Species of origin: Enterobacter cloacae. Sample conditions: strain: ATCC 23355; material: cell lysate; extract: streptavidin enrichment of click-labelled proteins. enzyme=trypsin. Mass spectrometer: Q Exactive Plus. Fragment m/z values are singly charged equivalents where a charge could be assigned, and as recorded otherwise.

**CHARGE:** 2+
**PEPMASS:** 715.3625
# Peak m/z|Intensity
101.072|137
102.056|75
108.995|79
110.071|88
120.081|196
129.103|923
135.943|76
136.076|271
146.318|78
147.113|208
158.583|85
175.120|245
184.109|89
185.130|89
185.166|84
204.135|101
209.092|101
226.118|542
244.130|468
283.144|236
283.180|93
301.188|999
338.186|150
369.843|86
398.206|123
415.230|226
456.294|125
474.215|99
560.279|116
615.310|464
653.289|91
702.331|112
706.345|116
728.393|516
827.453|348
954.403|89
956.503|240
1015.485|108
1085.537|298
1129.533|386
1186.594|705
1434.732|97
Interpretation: DKTEEVIAENPGK [very high]
Molecular formula: C60H100N16O24; Theoretical neutral mass: 1428.7096 Da; Mass error: +0.6 ppm; Bond coverage: 10 of 12; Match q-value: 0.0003; Neutral mass: 1428.710 Da
Peak identities:
imm. E: 102.056
y(1)-18: 129.103
y(1): 147.113
internal IA: 185.130
y(2): 204.135
b(2)-18: 226.118
b(2): 244.130
y(3): 301.188
y(4)-17: 398.206
y(4): 415.230
b(4): 474.215
y(6): 615.310
b(6): 702.331
p-18(2+): 706.345
y(7): 728.393
y(8): 827.453
y(9): 956.503
b(9): 1015.485
y(10): 1085.537
b(10): 1129.533
y(11): 1186.594